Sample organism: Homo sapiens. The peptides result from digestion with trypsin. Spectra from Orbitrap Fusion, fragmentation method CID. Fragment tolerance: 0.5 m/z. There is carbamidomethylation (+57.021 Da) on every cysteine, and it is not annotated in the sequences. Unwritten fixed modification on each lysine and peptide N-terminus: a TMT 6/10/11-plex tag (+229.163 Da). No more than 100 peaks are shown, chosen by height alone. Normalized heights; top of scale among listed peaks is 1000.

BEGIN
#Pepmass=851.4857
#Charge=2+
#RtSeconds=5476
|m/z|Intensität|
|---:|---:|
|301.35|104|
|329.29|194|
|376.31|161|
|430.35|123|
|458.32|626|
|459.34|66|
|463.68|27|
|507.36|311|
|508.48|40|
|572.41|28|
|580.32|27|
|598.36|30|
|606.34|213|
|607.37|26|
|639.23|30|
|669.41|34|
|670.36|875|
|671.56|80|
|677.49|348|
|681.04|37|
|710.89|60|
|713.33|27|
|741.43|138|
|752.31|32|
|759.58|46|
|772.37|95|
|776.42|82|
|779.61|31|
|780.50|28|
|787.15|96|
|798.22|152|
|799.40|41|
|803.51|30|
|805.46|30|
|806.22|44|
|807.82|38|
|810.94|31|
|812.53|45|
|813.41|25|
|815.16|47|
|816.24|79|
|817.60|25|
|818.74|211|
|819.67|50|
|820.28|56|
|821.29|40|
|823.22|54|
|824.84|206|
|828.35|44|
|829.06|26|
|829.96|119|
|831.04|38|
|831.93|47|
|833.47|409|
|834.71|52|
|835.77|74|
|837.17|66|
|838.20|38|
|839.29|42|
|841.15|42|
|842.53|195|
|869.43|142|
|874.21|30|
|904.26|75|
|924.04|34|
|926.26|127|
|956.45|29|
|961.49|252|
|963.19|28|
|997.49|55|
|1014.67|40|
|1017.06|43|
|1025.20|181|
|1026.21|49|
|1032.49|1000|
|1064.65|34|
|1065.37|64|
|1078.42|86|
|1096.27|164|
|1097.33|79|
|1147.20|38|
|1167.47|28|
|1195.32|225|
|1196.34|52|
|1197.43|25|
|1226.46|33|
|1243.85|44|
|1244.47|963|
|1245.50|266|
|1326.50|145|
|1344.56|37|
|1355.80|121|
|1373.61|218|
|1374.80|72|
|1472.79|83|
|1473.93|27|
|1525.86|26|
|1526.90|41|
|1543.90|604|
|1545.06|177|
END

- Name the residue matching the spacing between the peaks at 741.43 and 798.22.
  With a residue mass of 57.02, glycine (G) matches the gap of 56.79.

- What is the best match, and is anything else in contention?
  VEPDAGAGVAVMK - confident

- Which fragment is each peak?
  1032.49 -> y9; 1244.47 -> y11; 670.36 -> b4; 458.32 -> b2; 833.47 -> y6; 677.49 -> y4; 507.36 -> y2; 1245.50 -> y11 M+1; 961.49 -> y8; 1373.61 -> y12; 606.34 -> y3; 842.53 -> parent-H2O²⁺; 329.29 -> b1; 376.31 -> y1; 798.22 -> b6; 1326.50 -> b12; 869.43 -> b7; 741.43 -> b5; 926.26 -> b8; 430.35 -> a2; 1355.80 -> y12-H2O; 301.35 -> a1; 1078.42 -> b10-H2O; 776.42 -> y5; 1374.80 -> y12 M+1; 459.34 -> b2 M+1; 799.40 -> b6 M+1; 508.48 -> y2 M+1; 713.33 -> a5; 607.37 -> y3 M+1

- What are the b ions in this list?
  b1, b2, b4, b5, b6, b7, b8 and b12.

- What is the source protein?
  Enoyl-CoA delta isomerase 1, mitochondrial (ECI1, P42126), residues 49 to 61.